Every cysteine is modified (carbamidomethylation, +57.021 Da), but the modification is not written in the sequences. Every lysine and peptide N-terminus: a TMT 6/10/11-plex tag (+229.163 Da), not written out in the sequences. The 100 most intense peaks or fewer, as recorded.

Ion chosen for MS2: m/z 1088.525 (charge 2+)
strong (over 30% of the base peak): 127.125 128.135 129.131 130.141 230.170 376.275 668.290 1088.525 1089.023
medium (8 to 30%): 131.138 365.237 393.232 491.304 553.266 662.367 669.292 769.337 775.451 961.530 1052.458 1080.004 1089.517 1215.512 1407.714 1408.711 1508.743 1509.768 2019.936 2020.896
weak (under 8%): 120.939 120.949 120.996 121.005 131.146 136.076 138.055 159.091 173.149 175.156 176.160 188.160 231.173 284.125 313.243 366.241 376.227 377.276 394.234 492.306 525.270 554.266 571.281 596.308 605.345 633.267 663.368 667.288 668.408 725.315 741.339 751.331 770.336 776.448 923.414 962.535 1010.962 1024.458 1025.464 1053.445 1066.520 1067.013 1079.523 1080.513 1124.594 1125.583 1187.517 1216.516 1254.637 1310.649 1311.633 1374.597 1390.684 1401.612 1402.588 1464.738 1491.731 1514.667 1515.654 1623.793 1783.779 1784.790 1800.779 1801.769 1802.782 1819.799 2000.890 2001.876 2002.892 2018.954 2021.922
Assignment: YCDTPGEYWLGNDK
Posterior probability: 99%
Other contenders: nothing close
Elemental formula: C92[13C]8H144N20[15N]2O30S | Share of listed intensity explained: 88% | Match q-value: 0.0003 | Precursor neutral mass: 2175.035 Da | Order not fixed by the main ion series: none
Labelled peaks:
  376.275 y1 +K
  491.304 y2 +D
  605.345 y3 +N
  662.367 y4 +G
  775.451 y5 +L
  961.530 y6 +W
  1124.594 y7 +Y
  1310.649 y9 +GE
  1407.714 y10 +P
  1508.743 y11 +T
  1623.793 y12 +D
  393.232 b1 +Y
  553.266 b2 +C
  668.290 b3 +D
  769.337 b4 +T
  923.414 b6 +PG
  1052.458 b7 +E
  1215.512 b8 +Y
  1401.612 b9 +W
  1514.667 b10 +L
  1800.779 b13 +GND
  1390.684 y10-NH3
  1491.731 y11-NH3
  751.331 b4-H2O
  365.237 a1
  525.270 a2
  741.339 a4
  1024.458 a7
  1187.517 a8
  1079.523 p-H2O++
  1080.004 p-NH3++
  1088.525 p++
  284.125 internal-PGE
  633.267 internal-PGEYW
  136.076 imm. Y
  159.091 imm. W
  230.170 cleaved tag
  127.125 tag reporter
  128.135 tag reporter
  129.131 tag reporter
  130.141 tag reporter
  131.138 tag reporter
  131.146 tag reporter
  231.173 cleaved tag iso1
  366.241 a1 iso1
  377.276 y1 iso1
  394.234 b1 iso1
  492.306 y2 iso1
  554.266 b2 iso1
  663.368 y4 iso1
  669.292 b3 iso1
  770.336 b4 iso1
  776.448 y5 iso1
  962.535 y6 iso1
  1025.464 a7 iso1
  1080.513 p-NH3++ iso1
  1089.023 p++ iso1
  1089.517 p++ iso2
  1216.516 b8 iso1
  1408.711 y10 iso1
  1801.769 b13 iso1
  1802.782 b13 iso2

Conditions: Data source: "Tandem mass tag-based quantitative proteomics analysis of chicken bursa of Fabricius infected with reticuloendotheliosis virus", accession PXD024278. Origin (species): Gallus gallus. Sample details: strain: specific-pathogen-free chicken; material: bursa of Fabricius; fraction: 8. The protease here was trypsin. Instrument = Q Exactive Plus; fragmentation = HCD.